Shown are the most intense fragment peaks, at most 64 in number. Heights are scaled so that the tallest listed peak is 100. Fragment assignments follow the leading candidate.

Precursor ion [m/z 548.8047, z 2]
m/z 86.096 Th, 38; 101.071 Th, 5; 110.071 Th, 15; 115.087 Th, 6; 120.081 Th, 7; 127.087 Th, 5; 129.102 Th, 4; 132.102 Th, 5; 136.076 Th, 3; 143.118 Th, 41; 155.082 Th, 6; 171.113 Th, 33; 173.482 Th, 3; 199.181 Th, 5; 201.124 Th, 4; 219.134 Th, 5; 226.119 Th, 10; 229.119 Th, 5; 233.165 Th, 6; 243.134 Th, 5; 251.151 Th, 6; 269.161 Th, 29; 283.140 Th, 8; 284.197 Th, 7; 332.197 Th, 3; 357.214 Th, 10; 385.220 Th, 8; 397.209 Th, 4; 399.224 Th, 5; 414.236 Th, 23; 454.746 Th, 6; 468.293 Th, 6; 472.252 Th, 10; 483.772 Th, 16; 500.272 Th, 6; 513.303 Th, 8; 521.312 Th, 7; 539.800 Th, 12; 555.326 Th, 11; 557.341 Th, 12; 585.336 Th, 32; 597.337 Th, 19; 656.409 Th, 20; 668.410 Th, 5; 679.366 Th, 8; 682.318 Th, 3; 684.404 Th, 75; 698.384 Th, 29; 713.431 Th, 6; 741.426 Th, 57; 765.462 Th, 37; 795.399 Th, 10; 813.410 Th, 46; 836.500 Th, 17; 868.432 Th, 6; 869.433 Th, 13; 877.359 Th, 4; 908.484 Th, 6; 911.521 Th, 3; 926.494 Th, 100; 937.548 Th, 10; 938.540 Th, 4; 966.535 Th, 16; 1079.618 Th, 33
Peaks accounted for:
* 86.096 = immonium L/I
* 110.071 = immonium H
* 132.102 = y1
* 143.118 = a2
* 171.113 = b2
* 201.124 = int. SI
* 229.119 = int. LD
* 251.151 = y2-H2O
* 269.161 = y2
* 284.197 = b3
* 399.224 = b4
* 454.746 = y9-H2O(2+)
* 500.272 = b5
* 539.800 = p-H2O(2+)
* 597.337 = y6
* 698.384 = y7
* 795.399 = y8-H2O
* 813.410 = y8
* 908.484 = y9-H2O
* 926.494 = y9
Best hit: AVLDTGASIHL
Assignment confidence: 0.99
Intensity explained: 44%
Bonds covered: 6 of 10
Species: Homo sapiens
Residues the ladder does not order: A1-V2, G6-I9
Apparently also in the isolation window: RLDSIVGPQL, charge 2, m/z 549.32; its peaks: y3 357.214, b3 385.220, y4 414.236, b4 472.252, y5 513.303, b5 585.336, b6 684.404, b7 741.426, b9 966.535

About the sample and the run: This one is from Homo sapiens. Recorded for this sample: run type: fraction series; strain: SK-N-MC expressing HLA-A*02:01; material: cells; health: Ewing sarcoma; treatment: untreated; extract: HLA class I peptides (bb7.2 immunoprecipitation); fraction: 2. Protease treatment was omitted before the peptides were measured. The measurements were made on Orbitrap Fusion.